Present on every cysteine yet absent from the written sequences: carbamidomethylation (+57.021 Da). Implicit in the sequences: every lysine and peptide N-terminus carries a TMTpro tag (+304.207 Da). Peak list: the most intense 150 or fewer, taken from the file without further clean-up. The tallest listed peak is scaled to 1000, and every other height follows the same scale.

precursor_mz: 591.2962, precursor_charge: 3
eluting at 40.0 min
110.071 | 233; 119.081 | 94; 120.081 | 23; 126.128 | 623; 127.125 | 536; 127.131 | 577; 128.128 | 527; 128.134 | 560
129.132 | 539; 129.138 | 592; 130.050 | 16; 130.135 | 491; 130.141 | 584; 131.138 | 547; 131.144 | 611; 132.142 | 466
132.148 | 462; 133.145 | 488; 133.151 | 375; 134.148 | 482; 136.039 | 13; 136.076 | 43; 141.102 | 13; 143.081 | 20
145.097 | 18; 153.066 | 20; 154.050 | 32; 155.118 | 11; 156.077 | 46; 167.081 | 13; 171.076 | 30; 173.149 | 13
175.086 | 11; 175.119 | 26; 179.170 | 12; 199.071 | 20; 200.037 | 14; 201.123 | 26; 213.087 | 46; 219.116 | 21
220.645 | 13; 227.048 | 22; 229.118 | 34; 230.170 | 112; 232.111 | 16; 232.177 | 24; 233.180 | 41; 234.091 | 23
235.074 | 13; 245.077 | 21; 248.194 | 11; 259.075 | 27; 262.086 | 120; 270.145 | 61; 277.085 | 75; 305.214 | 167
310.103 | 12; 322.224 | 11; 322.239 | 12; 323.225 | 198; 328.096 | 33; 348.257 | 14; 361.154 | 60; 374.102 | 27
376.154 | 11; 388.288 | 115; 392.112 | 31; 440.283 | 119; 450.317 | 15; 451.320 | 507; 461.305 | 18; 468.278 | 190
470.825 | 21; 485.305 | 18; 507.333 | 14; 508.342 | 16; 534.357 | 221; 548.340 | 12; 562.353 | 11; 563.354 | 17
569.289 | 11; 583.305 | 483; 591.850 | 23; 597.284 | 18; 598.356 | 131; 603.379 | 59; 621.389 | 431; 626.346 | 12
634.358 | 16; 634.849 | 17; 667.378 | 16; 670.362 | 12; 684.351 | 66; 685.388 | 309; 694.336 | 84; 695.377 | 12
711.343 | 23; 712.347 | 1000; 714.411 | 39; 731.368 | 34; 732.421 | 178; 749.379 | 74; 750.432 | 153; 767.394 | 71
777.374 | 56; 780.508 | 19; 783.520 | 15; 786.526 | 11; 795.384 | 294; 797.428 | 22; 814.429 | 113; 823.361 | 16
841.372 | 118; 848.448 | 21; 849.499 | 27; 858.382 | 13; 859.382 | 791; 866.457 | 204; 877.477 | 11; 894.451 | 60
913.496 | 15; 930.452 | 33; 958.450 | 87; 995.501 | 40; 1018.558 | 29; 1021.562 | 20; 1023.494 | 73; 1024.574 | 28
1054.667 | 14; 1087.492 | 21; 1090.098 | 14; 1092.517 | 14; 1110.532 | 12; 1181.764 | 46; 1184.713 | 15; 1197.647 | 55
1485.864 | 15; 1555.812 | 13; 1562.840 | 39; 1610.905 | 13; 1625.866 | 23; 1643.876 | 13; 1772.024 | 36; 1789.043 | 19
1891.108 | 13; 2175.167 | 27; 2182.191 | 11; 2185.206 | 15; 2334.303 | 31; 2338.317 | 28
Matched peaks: 451.320 y1; 598.356 y2; 685.388 y3; 814.429 y4; 913.496 y5; 468.278 b1; 583.305 b2; 712.347 b3; 859.382 b4; 958.450 b5; 1087.492 b6; 534.357 y2-CH4SO; 621.389 y3-CH4SO; 667.378 y3-H2O; 750.432 y4-CH4SO; 849.499 y5-CH4SO; 694.336 b3-H2O; 795.384 b4-CH4SO; 841.372 b4-H2O; 894.451 b5-CH4SO; 1023.494 b6-CH4SO; 1110.532 b7-CH4SO; 440.283 a1; 684.351 a3; 930.452 a5; 201.123 internal VE-CO; 229.118 internal VE; 235.074 internal SM[Oxidation]; 245.077 internal DE; 259.075 internal EM[Oxidation]-H2O; 277.085 internal EM[Oxidation]; 374.102 internal DEM[Oxidation]-H2O; 376.154 internal EM[Oxidation]V; 392.112 internal DEM[Oxidation]; 136.076 Imm-Y; 305.214 cleaved tag; 126.128 tag reporter; 127.125 tag reporter; 127.131 tag reporter; 128.128 tag reporter; 128.134 tag reporter; 129.132 tag reporter; 129.138 tag reporter; 130.135 tag reporter; 130.141 tag reporter; 131.138 tag reporter; 131.144 tag reporter; 132.142 tag reporter; 132.148 tag reporter; 133.145 tag reporter; 133.151 tag reporter; 134.148 tag reporter
Candidates, best first:
1) YDEM[Oxidation]VESM[Oxidation]K (near certain)
Mods: oxidation on M4 and oxidation on M8
Chemical formula: C63[13C]14H124N12[15N]4O26S2
Calculated monoisotopic mass: 1770.8665 Da
Share of listed intensity explained: 81%
Bonds covered: 8 of 8
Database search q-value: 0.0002
From protein: 14-3-3 protein epsilon (Ywhae, P62260)
Residues the ladder does not order: none

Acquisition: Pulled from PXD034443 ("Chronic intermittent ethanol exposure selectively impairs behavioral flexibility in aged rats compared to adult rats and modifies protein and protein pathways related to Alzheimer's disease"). Sample species: Rattus norvegicus. Proteins were cut into peptides with trypsin. Instrument = Q Exactive HF.